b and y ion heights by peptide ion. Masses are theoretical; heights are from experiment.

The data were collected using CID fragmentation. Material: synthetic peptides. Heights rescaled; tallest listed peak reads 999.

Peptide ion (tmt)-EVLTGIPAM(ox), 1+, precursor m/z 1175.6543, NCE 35
359.21[20] b1, 458.28[40] b2, 571.37[70] b3, 672.41[80] b4
729.43[400] b5, 842.52[999] b6, 939.57[20] b7, 1010.61[100] b8

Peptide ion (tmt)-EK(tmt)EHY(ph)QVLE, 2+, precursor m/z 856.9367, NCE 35
359.21[30] b1, 491.79[70] b4(2+), 613.30[100] b5(2+), 677.33[340] b6(2+)
677.83[300] y8(2+), 716.47[40] b2, 726.87[999] b7(2+), 783.41[889] b8(2+)
845.51[60] b3, 868.36[30] y6, 982.57[50] b4, 1225.60[20] b5
1354.66[20] y8

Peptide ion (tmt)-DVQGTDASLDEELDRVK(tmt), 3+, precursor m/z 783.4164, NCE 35
316.23[440] y3(2+), 345.20[220] b1, 373.74[20] y4(2+), 376.28[240] y1
430.28[120] y5(2+), 444.27[110] b2, 475.34[150] y2, 494.80[200] y6(2+)
559.32[569] y7(2+), 572.32[180] b3, 616.84[70] y8(2+), 629.35[50] b4
631.45[90] y3, 673.38[50] y9(2+), 716.90[60] y10(2+), 730.39[120] b5
746.47[40] y4, 752.41[999] y11(2+), 809.93[50] y12(2+), 845.42[490] b6
859.56[20] y5, 860.45[60] y13(2+), 888.96[260] y14(2+), 916.46[100] b7
937.45[160] b15(2+), 952.99[80] y15(2+), 986.99[110] b16(2+), 988.60[30] y6
1002.53[440] y16(2+), 1003.49[140] b8, 1116.57[50] b9, 1117.64[70] y7
1231.60[340] b10, 1232.67[210] y8, 1345.75[20] y9, 1360.64[60] b11
1432.78[20] y10, 1489.69[50] b12, 1503.82[20] y11, 1602.77[10] b13
1717.80[130] b14, 1719.90[40] y13

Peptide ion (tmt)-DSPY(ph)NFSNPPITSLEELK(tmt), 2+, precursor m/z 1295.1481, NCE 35
376.28[40] y1, 432.23[90] b2, 489.36[60] y2, 618.40[70] y3
747.45[70] y4, 772.31[20] b4, 860.53[50] y5, 886.35[70] b5
947.56[110] y6, 1031.01[30] y15(2+), 1033.42[150] b6, 1048.61[170] y7
1079.54[20] y16(2+), 1120.45[40] b7, 1123.05[20] y17(2+), 1161.69[40] y8
1234.50[649] b8, 1258.75[100] y9, 1331.55[30] b9, 1355.80[999] y10
1469.84[100] y11, 1541.69[50] b11, 1556.87[100] y12, 1703.94[50] y13
1817.98[20] y14, 1971.89[20] b15

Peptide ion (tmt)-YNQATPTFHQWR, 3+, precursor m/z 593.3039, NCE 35
175.12[50] y1, 181.10[20] y2(2+), 245.13[10] y3(2+), 313.66[70] y4(2+)
361.20[100] y2, 387.20[100] y5(2+), 393.23[80] b1, 437.72[50] y6(2+)
486.25[999] y7(2+), 489.26[230] y3, 507.28[130] b2, 536.77[20] y8(2+)
572.29[390] y9(2+), 626.32[300] y4, 635.34[380] b3, 645.33[120] b9(2+)
693.34[20] y11(2+), 706.37[440] b4, 773.38[230] y5, 802.40[280] b11(2+)
807.42[779] b5, 874.43[100] y6, 971.48[829] y7, 1005.52[30] b7
1072.53[80] y8, 1143.57[10] y9, 1152.59[30] b8